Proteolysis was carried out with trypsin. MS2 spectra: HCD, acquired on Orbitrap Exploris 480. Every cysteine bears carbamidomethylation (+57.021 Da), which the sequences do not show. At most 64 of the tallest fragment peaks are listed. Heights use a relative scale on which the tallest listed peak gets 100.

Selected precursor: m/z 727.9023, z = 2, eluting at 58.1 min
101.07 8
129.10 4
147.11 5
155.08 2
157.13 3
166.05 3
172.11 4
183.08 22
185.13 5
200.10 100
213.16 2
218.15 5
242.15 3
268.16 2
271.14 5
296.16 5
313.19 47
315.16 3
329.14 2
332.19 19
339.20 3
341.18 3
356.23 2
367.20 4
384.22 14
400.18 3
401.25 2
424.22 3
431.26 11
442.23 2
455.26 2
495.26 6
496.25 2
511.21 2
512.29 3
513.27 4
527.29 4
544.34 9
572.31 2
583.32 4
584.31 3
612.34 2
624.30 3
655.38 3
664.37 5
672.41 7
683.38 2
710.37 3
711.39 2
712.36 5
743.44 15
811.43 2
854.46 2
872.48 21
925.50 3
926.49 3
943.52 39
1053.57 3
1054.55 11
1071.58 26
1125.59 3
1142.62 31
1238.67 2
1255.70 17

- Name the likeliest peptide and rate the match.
  AQLAQAEAQLVNAK
Certainty: high, 99%
Runners-up: n/a

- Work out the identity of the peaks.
  147.11 [y1] | 218.15 [y2] | 332.19 [y3] | 431.26 [y4] | 544.34 [y5] | 672.41 [y6] | 743.44 [y7] | 872.48 [y8] | 943.52 [y9] | 1071.58 [y10] | 1142.62 [y11] | 1255.70 [y12] | 200.10 [b2] | 313.19 [b3] | 384.22 [b4] | 512.29 [b5] | 583.32 [b6] | 712.36 [b7] | 129.10 [y1-H2O] | 315.16 [y3-NH3] | 655.38 [y6-NH3] | 854.46 [y8-H2O] | 926.49 [y9-NH3] | 1053.57 [y10-H2O] | 1054.55 [y10-NH3] | 527.29 [y10-H2O++] | 1125.59 [y11-NH3] | 1238.67 [y12-NH3] | 683.38 [y13-H2O++] | 183.08 [b2-NH3] | 296.16 [b3-NH3] | 367.20 [b4-NH3] | 495.26 [b5-NH3] | 172.11 [a2] | 356.23 [a4] | 157.13 [int. LA-CO] | 185.13 [int. LA] | 213.16 [int. LV] | 242.15 [int. QL] | 271.14 [int. AQA] | 329.14 [int. QAE] | 400.18 [int. AQAE] | 442.23 [int. EAQL] | 455.26 [int. QLVN] | 101.07 [imm Q]

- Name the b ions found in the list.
  b2, b3, b4, b5, b6 and b7.

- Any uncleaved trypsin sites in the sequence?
  No missed cleavages.

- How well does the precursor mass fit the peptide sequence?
  Expected m/z 727.9017; deviation +0.8 ppm.

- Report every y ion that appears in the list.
  y1, y2, y3, y4, y5, y6, y7, y8, y9, y10, y11 and y12.